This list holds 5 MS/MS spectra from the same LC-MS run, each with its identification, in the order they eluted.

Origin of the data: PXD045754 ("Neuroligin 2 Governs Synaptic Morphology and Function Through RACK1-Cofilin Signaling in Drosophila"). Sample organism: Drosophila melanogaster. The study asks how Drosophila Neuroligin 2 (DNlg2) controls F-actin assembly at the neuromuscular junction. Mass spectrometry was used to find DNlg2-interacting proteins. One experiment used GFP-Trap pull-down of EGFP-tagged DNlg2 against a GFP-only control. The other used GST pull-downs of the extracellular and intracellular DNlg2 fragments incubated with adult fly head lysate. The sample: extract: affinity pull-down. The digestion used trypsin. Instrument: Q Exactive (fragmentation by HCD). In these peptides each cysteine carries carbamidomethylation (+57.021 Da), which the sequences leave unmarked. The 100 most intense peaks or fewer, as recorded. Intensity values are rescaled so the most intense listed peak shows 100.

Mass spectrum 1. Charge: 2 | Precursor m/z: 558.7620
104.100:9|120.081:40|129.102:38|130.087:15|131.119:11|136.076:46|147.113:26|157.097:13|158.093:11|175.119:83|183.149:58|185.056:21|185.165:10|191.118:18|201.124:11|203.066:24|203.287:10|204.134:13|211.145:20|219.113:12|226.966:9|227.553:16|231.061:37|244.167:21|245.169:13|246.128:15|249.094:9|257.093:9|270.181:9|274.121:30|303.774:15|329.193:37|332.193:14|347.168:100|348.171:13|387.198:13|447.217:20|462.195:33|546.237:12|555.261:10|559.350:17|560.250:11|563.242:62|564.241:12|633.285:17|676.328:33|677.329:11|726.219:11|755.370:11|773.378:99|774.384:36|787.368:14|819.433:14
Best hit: DDIPLTN(deam)GDR
Confidence: near certain, 99%
Other candidates: -
Backbone bonds with an ion: 7 of 9
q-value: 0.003
Peak labels: 158.093 is y1-17, 175.119 is y1, 183.149 is internal IP-28, 203.066 is a2, 211.145 is internal IP, 231.061 is b2, 347.168 is y3, 348.171 is y3 iso1, 462.195 is y4, 563.242 is y5, 564.241 is y5 iso1, 676.328 is y6, 677.329 is y6 iso1, 755.370 is y7-18, 773.378 is y7, 774.384 is y7 iso1

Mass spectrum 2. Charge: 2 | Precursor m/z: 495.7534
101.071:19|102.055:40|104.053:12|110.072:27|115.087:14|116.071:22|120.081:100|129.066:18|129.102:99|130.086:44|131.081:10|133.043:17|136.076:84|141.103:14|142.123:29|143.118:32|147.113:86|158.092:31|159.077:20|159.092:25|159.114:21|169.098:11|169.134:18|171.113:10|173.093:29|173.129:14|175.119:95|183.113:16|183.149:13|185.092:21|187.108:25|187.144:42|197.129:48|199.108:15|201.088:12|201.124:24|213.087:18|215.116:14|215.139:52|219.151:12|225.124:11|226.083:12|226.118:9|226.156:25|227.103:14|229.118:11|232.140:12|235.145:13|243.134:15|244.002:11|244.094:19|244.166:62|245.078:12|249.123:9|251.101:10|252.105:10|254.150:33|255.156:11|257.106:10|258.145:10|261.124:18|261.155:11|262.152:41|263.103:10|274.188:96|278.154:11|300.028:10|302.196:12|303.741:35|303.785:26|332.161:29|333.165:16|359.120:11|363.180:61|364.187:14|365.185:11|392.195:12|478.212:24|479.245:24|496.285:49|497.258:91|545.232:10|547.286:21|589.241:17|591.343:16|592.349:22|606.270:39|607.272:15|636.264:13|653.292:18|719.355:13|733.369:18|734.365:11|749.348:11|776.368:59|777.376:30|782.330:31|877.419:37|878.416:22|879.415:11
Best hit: ITGIQN(deam)MGR
Confidence: near certain, 99%
Other candidates: -
Backbone bonds with an ion: 8 of 8
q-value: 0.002
Taxon: Drosophila melanogaster
Peak labels: 101.071 is imm Q, 104.053 is imm M, 158.092 is y1-17, 175.119 is y1, 187.144 is a2, 197.129 is b2-18, 215.116 is y2-17, 215.139 is b2, 232.140 is y2, 244.166 is a3, 254.150 is b3-18, 255.156 is b3-18 iso1, 363.180 is y3, 364.187 is y3 iso1, 478.212 is y4, 589.241 is y5-17, 606.270 is y5, 607.272 is y5 iso1, 719.355 is y6, 776.368 is y7, 777.376 is y7 iso1, 877.419 is y8, 878.416 is y8 iso1, 879.415 is y8 iso2

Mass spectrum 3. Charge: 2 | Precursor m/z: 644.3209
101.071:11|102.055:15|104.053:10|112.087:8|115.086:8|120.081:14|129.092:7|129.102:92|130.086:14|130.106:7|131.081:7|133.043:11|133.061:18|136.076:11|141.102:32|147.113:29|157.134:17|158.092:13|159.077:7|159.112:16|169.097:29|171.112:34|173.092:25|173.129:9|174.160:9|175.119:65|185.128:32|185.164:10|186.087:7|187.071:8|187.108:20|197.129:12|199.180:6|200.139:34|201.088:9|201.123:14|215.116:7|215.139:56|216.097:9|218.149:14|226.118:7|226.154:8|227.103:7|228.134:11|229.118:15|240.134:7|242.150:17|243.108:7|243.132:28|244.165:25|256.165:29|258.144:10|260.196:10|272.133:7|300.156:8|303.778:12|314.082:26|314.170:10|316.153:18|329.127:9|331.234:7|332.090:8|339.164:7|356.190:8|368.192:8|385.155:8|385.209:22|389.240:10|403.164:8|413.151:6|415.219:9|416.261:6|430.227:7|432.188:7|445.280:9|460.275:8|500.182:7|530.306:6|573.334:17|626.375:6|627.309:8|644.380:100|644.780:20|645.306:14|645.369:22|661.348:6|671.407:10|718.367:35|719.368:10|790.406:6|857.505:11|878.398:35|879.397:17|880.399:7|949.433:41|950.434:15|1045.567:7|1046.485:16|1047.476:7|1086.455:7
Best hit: IGAPACGMNAAVR
Confidence: near certain, 99%
Other candidates: -
Backbone bonds with an ion: 9 of 12
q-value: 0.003
Peak labels: 104.053 is imm M, 112.087 is imm R-17, 133.043 is imm C(cam), 158.092 is y1-17, 171.112 is b2, 175.119 is y1, 226.118 is internal GAP, 240.134 is internal APA, 242.150 is b3, 329.127 is internal PAC, 356.190 is internal NAAV, 416.261 is y4, 530.306 is y5, 661.348 is y6, 718.367 is y7, 719.368 is y7 iso1, 878.398 is y8, 879.397 is y8 iso1, 880.399 is y8 iso2, 949.433 is y9, 950.434 is y9 iso1, 1046.485 is y10

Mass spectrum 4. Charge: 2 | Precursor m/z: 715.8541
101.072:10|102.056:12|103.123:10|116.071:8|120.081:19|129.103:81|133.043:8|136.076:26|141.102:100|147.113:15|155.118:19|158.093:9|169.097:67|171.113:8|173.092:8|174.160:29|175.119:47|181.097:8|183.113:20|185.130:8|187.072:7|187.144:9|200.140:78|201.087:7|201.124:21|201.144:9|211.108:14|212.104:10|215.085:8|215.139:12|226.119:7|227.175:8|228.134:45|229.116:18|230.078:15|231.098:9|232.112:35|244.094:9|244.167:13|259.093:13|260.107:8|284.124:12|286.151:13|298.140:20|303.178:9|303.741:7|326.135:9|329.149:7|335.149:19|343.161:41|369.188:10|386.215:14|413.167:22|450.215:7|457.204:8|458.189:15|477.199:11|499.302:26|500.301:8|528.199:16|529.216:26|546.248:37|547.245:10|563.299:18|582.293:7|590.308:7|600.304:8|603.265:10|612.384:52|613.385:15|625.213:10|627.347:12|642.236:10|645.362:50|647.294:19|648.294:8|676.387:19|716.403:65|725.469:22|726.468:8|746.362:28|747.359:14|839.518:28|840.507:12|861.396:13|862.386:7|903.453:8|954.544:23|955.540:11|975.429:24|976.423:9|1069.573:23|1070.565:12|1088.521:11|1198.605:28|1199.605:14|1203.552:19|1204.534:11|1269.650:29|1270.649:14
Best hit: PAEDDNIIIM(ox)QR
Confidence: near certain, 99%
Other candidates: -
Backbone bonds with an ion: 10 of 11
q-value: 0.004
Taxon: Drosophila melanogaster
Peak labels: 101.072 is imm Q, 102.056 is imm E, 141.102 is a2, 158.093 is y1-17, 169.097 is b2, 175.119 is y1, 286.151 is y2-17, 298.140 is b3, 303.178 is y2, 343.161 is internal DNI, 386.215 is y3-64, 413.167 is b4, 450.215 is y3, 458.189 is internal DDNI, 499.302 is y4-64, 500.301 is y4-64 iso1, 528.199 is b5, 563.299 is y4, 612.384 is y5-64, 613.385 is y5-64 iso1, 625.213 is b6-17, 642.236 is b6, 676.387 is y5, 725.469 is y6-64, 726.468 is y6-64 iso1, 954.544 is y8-64, 955.540 is y8-64 iso1, 1069.573 is y9-64, 1198.605 is y10-64, 1199.605 is y10-64 iso1, 1269.650 is y11-64, 1270.649 is y11-64 iso1

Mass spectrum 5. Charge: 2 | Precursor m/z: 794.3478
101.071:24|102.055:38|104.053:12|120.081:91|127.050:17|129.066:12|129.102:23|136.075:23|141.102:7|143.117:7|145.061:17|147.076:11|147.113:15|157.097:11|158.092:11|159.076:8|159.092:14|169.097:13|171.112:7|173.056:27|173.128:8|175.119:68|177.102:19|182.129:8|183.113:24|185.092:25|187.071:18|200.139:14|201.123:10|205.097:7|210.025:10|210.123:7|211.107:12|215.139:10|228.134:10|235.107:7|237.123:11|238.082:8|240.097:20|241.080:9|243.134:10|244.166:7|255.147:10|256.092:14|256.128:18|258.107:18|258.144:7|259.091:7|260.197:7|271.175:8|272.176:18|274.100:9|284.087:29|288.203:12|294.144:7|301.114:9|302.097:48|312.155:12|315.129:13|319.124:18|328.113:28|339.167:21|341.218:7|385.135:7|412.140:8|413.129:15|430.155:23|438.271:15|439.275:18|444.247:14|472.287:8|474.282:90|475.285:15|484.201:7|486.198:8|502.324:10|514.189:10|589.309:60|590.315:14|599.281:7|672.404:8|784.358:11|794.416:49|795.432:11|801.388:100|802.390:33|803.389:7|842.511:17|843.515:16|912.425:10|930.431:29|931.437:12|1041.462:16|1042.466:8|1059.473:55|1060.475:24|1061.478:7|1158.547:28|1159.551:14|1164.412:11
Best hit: N(deam)GEQVEEPDDWLR
Confidence: near certain, 98%
Other candidates: -
Backbone bonds with an ion: 10 of 12
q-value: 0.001
Taxon: Drosophila melanogaster
Peak labels: 101.071 is imm Q, 102.055 is imm E, 145.061 is a2, 158.092 is y1-17, 159.076 is internal GE-28, 159.092 is imm W, 173.056 is b2, 175.119 is y1, 187.071 is internal GE, 200.139 is internal QV-28, 228.134 is internal QV, 240.097 is internal EQ-18, 241.080 is internal EE-18, 258.107 is internal EQ, 259.091 is internal EE, 271.175 is y2-17, 274.100 is a3, 284.087 is b3-18, 288.203 is y2, 302.097 is b3, 315.129 is internal GEQ, 328.113 is internal PDD, 413.129 is b4-17, 430.155 is b4, 474.282 is y3, 475.285 is y3 iso1, 514.189 is internal PDDW, 589.309 is y4, 590.315 is y4 iso1, 784.358 is y6-17, 801.388 is y6, 802.390 is y6 iso1, 803.389 is y6 iso2, 912.425 is y7-18, 930.431 is y7, 931.437 is y7 iso1, 1041.462 is y8-18, 1042.466 is y8-18 iso1, 1059.473 is y8, 1060.475 is y8 iso1, 1061.478 is y8 iso2, 1158.547 is y9, 1159.551 is y9 iso1